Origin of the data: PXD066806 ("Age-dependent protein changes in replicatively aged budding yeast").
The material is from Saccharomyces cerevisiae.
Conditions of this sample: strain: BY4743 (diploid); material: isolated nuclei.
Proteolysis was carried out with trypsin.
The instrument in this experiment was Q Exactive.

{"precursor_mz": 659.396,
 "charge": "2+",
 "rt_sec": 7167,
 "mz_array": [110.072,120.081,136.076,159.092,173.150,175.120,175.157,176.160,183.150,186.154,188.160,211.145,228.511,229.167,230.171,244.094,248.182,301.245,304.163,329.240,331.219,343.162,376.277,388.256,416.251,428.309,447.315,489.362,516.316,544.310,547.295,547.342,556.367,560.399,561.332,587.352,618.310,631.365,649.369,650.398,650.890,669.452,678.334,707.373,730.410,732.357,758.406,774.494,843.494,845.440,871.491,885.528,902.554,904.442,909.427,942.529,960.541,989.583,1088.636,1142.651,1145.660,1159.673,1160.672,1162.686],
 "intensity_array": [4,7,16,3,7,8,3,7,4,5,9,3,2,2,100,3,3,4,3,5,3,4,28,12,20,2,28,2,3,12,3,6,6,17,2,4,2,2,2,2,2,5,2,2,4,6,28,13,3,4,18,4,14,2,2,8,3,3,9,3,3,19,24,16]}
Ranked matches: {"(tmt)-WQDVIAK(tmt)": "95%"}
Modifications: a TMT 6/10/11-plex tag on the N-terminus and a TMT 6/10/11-plex tag on K7 | Chemical formula: C56[13C]8H102N12[15N]2O15 | From protein: Phosphoglycerate mutase 1 (GPM1, P00950) | Species: Saccharomyces cerevisiae | Measured neutral mass: 1316.777 Da | Specificity: one end was not made by the enzyme
Peaks accounted for: imm W (159.09), intact tag (230.17), int(QDV) (343.16), y1 (376.28), a1 (388.26), b1 (416.25), y2 (447.32), a2 (516.32), b2 (544.31), y3 (560.40), precursor-18^2 (650.40), precursor-17^2 (650.89), a4 (730.41), b4 (758.41), y5 (774.49), a5 (843.49), b5 (871.49), y6-17 (885.53), y6 (902.55), b6 (942.53)